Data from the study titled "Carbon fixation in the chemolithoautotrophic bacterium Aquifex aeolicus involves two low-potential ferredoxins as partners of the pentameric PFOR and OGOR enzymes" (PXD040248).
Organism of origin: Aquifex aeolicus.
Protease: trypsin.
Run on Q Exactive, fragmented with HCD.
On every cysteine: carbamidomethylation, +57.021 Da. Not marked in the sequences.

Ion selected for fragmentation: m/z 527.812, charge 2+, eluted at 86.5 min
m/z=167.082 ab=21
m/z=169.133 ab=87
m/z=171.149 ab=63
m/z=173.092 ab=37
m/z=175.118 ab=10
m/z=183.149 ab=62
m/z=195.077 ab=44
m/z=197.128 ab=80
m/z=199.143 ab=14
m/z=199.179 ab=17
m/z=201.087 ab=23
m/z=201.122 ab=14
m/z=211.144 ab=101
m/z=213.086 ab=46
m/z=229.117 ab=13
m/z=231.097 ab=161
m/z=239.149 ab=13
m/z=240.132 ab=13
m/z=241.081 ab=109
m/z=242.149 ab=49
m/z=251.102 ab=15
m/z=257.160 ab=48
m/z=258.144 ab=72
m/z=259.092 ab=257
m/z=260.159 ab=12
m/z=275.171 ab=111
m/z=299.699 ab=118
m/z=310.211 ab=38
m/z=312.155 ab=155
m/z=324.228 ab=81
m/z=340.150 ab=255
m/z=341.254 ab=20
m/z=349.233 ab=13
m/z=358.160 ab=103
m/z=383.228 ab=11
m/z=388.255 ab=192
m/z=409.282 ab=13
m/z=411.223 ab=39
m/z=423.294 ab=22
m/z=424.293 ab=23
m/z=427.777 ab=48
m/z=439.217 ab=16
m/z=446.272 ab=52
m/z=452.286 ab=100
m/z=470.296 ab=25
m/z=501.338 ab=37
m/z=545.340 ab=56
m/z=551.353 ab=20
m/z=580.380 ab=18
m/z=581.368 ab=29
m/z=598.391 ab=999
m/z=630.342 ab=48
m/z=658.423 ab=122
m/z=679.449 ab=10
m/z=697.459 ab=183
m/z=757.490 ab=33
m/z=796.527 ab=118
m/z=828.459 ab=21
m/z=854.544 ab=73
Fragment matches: 275.171 (y2); 388.255 (y3); 501.338 (y4); 598.391 (y5); 299.699 (y5^2+); 697.459 (y6); 349.233 (y6^2+); 796.527 (y7); 259.092 (b2); 358.160 (b3); 257.160 (y2-H2O); 258.144 (y2-NH3); 581.368 (y5-NH3); 241.081 (b2-H2O); 340.150 (b3-H2O); 439.217 (b4-H2O); 231.097 (a2); 169.133 (int. VP-CO); 171.149 (int. VV-CO); 183.149 (int. PI-CO); 197.128 (int. VP); 199.143 (int. VV); 201.122 (int. EV-CO); 211.144 (int. PI); 229.117 (int. EV); 242.149 (int. LQ); 310.211 (int. VPI); 324.228 (int. PIL); 409.282 (int. VVPI); 423.294 (int. VPIL); 452.286 (int. PILQ)
Hits:
1. EEVVPILQK	very strong
Explained intensity: 78% | Taxon: Aquifex aeolicus | Precursor neutral mass: 1053.609 Da | Residues the ladder does not order: Q8-K9